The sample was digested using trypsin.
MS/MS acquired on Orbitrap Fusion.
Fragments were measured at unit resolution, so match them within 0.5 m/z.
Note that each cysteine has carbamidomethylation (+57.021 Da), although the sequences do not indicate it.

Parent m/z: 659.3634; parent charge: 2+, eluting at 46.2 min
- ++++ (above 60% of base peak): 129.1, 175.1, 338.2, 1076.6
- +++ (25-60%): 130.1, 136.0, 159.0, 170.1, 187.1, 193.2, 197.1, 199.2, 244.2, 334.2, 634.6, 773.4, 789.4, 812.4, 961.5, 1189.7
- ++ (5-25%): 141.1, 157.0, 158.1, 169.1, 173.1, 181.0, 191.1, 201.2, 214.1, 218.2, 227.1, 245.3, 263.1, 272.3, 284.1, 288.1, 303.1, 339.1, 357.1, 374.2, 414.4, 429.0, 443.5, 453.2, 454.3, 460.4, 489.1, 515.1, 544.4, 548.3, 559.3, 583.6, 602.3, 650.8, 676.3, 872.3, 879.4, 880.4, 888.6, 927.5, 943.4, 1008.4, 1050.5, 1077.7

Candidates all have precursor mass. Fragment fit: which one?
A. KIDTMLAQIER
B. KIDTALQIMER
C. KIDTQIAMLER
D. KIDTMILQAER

B; KIDTALQIMER. Matched fragment ions of the b and y series: 6 for A, 9 for B, 6 for C and 6 for D.

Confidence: 99%
Interpreted peaks: 1076.6: y9+, 175.1: y1+, 961.5: y8+, 1189.7: y10+, 789.4: y6+, 676.3: y5+, 158.1: y1-NH3+, 1077.7: y9+ isotope, 214.1: a2+, 548.3: y4+, 357.1: b3+